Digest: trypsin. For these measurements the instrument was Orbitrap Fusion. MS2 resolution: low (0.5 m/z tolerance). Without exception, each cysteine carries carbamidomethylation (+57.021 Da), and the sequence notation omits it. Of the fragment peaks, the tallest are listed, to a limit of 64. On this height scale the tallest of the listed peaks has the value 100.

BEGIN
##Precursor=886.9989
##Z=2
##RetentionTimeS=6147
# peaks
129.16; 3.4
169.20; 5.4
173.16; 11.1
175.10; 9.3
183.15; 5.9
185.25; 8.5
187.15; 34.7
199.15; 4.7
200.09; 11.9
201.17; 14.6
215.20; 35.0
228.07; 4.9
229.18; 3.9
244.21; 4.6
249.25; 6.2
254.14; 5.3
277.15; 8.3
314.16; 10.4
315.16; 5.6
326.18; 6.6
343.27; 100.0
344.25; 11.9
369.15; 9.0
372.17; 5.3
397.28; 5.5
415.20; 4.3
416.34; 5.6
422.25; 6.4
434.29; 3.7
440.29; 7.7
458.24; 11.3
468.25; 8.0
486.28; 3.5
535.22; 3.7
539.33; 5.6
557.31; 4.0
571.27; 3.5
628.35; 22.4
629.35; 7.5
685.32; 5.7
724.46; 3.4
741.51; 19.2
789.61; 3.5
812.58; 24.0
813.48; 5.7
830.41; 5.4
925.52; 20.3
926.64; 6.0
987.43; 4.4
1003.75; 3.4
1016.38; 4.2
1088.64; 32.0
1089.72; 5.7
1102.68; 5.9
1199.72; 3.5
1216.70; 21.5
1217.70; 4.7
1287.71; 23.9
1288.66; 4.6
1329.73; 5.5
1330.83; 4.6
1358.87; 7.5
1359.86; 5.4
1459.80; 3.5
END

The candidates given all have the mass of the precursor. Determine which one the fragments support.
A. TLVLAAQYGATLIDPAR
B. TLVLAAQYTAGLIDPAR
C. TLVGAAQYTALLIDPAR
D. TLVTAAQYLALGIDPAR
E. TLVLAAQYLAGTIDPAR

TLVTAAQYLALGIDPAR, candidate D. Matches (b and y ions) = 8 for A, 10 for B, 9 for C, 19 for D and 7 for E.

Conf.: 99%
Fragment assignments:
175.10  y1
343.27  y3
458.24  y4
571.27  y5
628.35  y6
741.51  y7
812.58  y8
925.52  y9
1088.64  y10
1216.70  y11
1287.71  y12
1358.87  y13
1459.80  y14
215.20  b2
314.16  b3
415.20  b4
486.28  b5
557.31  b6
685.32  b7
326.18  y3-NH3
440.29  y4-H2O
724.46  y7-NH3
1199.72  y11-NH3
397.28  b4-H2O
468.25  b5-H2O
539.33  b6-H2O
830.41  b8-H2O
187.15  a2
629.35  y6 M+1
813.48  y8 M+1
926.64  y9 M+1
1089.72  y10 M+1
1217.70  y11 M+1
1288.66  y12 M+1
1359.86  y13 M+1